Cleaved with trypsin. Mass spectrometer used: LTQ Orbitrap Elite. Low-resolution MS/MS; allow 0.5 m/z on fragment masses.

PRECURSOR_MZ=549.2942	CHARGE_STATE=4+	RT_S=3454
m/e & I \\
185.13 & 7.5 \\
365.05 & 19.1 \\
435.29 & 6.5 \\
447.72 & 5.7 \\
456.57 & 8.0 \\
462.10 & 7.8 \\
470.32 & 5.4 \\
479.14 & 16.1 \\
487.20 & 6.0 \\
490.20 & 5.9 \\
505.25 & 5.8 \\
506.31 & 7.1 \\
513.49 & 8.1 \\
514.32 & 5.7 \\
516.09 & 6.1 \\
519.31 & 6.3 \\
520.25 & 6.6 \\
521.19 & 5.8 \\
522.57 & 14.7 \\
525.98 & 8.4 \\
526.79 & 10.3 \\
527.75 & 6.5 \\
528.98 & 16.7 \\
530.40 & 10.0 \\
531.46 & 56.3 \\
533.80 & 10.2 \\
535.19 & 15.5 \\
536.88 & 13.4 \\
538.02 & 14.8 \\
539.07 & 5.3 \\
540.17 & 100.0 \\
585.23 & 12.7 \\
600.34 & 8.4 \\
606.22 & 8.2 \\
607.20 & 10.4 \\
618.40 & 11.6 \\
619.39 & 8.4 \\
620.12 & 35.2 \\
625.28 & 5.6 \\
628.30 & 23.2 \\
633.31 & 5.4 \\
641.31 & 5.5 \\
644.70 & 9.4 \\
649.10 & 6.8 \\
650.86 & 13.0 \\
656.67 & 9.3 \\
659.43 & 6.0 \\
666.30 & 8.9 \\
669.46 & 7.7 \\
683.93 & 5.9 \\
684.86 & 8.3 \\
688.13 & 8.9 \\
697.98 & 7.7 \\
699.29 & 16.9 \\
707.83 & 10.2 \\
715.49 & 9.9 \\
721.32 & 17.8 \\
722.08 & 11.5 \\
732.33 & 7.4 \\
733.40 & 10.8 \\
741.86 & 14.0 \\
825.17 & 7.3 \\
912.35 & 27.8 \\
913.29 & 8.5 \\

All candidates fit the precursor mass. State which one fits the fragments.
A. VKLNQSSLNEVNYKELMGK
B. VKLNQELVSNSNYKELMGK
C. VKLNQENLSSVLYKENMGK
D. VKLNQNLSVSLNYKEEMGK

C (VKLNQENLSSVLYKENMGK).

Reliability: 98%
Fragment matches:
435.29: y7^2
585.23: y10^2
628.30: y11^2
684.86: y12^2
741.86: y13^2
656.67: y17^3
699.29: y18^3
470.32: b8^2
607.20: b11^2